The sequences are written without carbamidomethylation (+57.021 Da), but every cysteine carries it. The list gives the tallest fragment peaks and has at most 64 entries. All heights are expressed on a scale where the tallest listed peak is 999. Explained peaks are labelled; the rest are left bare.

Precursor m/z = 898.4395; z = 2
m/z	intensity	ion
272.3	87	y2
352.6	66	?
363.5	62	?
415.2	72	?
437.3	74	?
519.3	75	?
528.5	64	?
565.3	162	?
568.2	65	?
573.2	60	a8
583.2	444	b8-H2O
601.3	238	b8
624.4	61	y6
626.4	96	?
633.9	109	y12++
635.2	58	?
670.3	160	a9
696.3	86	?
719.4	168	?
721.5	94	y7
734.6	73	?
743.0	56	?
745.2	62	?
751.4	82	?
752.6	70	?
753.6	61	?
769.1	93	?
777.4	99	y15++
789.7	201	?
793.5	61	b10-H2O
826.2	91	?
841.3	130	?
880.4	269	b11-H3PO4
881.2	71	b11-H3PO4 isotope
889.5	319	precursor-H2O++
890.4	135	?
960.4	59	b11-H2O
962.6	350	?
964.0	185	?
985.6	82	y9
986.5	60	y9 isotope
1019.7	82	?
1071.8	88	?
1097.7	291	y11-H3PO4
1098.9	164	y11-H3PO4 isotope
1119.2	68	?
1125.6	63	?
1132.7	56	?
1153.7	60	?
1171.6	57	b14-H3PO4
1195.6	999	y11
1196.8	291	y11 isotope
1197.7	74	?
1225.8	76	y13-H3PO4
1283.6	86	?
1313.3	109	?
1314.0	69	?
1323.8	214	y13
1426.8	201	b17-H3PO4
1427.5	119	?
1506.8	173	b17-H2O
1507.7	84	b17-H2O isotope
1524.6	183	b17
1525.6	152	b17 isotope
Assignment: GGGATEGAPLS[Phospho]PPPAAIPR 99%
Calculated mass: 1794.8666 Da; Error: -1.2 ppm; Share of listed intensity explained: 60%; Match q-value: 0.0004; Measured neutral mass: 1794.864 Da; Order taken from the database: G1-A4, T5-E6, P9-L10, S11-P12, P14-I17, P18-R19

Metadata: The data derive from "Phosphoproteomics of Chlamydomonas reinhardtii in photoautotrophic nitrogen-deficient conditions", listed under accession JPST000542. Peptides were produced with trypsin as the protease. These spectra were measured on LTQ Orbitrap. Fragment masses are of low resolution, good to about 0.5 m/z.